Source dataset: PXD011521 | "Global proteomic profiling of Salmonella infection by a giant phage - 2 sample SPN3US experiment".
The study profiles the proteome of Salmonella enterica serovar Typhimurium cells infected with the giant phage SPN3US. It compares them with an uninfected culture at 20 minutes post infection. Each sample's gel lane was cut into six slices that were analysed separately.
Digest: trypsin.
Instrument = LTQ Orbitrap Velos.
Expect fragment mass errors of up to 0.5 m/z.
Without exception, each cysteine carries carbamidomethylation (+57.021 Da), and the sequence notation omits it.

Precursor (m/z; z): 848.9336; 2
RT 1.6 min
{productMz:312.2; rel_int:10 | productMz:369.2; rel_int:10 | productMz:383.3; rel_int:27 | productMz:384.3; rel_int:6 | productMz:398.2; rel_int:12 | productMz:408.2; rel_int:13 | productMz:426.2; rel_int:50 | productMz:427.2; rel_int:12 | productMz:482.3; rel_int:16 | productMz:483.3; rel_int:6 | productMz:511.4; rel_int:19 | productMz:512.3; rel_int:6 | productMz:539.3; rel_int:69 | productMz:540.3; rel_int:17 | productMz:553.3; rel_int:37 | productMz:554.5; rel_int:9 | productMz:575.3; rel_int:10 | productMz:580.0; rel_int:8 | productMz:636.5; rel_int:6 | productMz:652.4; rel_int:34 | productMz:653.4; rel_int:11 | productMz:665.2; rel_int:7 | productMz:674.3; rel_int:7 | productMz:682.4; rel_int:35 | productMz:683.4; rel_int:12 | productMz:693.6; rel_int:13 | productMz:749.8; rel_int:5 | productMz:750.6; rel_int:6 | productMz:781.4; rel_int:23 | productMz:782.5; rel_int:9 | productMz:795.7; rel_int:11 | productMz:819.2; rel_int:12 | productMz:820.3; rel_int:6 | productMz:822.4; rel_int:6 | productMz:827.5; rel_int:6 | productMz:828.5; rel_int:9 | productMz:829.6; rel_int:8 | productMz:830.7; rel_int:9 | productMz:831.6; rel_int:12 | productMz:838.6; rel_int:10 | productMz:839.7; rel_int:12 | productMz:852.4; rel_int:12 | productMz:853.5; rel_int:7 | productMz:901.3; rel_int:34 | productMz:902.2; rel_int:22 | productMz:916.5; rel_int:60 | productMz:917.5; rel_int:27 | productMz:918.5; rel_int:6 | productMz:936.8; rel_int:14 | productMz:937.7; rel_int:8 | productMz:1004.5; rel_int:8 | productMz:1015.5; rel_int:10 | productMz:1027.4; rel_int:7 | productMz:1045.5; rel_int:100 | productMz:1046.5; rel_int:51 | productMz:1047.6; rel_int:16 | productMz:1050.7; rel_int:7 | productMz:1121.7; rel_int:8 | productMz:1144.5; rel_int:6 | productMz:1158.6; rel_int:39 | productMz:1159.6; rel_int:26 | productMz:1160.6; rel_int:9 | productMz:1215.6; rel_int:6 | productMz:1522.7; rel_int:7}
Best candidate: [-17.0265]-QSLGGLIEAYEAVAHR
Confidence: very strong
Other possibilities: none found
Elemental formula: C75H117N21O24
Monoisotopic mass: 1695.8580 Da
Share of listed intensity explained: 76%
Bond coverage: 12 of 15
Measured neutral mass: 1695.853 Da
Annotation: y_3 at 383.3, y_4 at 482.3, y_5 at 553.3, y_6 at 682.4, y_8 at 916.5, y_9 at 1045.5, y_10 at 1158.6, y_10++ at 580.0, y_11++ at 636.5, y_13++ at 693.6, b_4 at 369.2, b_5 at 426.2, b_6 at 539.3, b_7 at 652.4, b_8 at 781.4, b_9 at 852.4, b_10 at 1015.5, b_11 at 1144.5, b_12 at 1215.6, b_15 at 1522.7, y_7-H2O at 827.5, y_7-NH3 at 828.5, y_9-H2O at 1027.4, b_5-H2O at 408.2, a_5 at 398.2, a_6 at 511.4, b_3 or y_2 at 312.2, y_3 isotope at 384.3, b_5 isotope at 427.2, y_4 isotope at 483.3, b_6 isotope at 540.3, y_5 isotope at 554.5, b_7 isotope at 653.4, y_6 isotope at 683.4, b_8 isotope at 782.5, b_9 isotope at 853.5, y_8 isotope at 917.5, y_9 isotope at 1046.5, y_10 isotope at 1159.6